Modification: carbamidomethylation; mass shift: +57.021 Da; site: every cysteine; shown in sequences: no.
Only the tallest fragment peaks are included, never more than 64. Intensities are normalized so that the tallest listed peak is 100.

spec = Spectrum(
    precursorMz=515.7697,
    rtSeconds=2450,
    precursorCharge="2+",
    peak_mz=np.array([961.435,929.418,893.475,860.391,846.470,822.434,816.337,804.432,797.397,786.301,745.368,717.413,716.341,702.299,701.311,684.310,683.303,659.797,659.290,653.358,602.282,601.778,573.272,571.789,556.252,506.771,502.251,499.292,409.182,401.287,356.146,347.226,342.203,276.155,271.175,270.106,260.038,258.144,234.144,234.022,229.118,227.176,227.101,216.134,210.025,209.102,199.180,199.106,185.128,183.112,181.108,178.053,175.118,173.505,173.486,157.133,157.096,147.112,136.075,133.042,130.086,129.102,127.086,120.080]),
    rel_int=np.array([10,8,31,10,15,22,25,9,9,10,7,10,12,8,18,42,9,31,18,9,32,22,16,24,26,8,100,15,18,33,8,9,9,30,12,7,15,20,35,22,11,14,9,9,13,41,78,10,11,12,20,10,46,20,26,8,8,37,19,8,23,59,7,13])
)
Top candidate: HAEAFQISK (99%)
Modifications: none | Elemental formula: C46H71N13O14 | Precursor mass error: +0.5 ppm | Bond coverage: 7 of 8 | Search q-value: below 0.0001 | From protein: Maestro heat-like repeat-containing protein family member 1 (Mroh1, E0CZ22) | Protein's organism: Mus musculus | Order not fixed by the main ion series: E3-A4
Peak assignments: immonium F = 120.080, y1-H2O = 129.102, y1-NH3 = 130.086, y1 = 147.112, a2 = 181.108, b2 = 209.102, y2-H2O = 216.134, y2 = 234.144, y3 = 347.226, b4 = 409.182, precursor-H2O++ = 506.771, b5 = 556.252, b6 = 684.310, b7 = 797.397, y7-H2O = 804.432, y7 = 822.434, y8 = 893.475

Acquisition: The specimen is from Mus musculus. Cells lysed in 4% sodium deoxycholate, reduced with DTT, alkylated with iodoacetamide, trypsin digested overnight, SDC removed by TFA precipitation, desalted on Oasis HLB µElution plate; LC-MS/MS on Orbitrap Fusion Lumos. Proteins were subjected to digestion with trypsin. For these measurements the instrument was Orbitrap Fusion Lumos and fragmentation was done by HCD.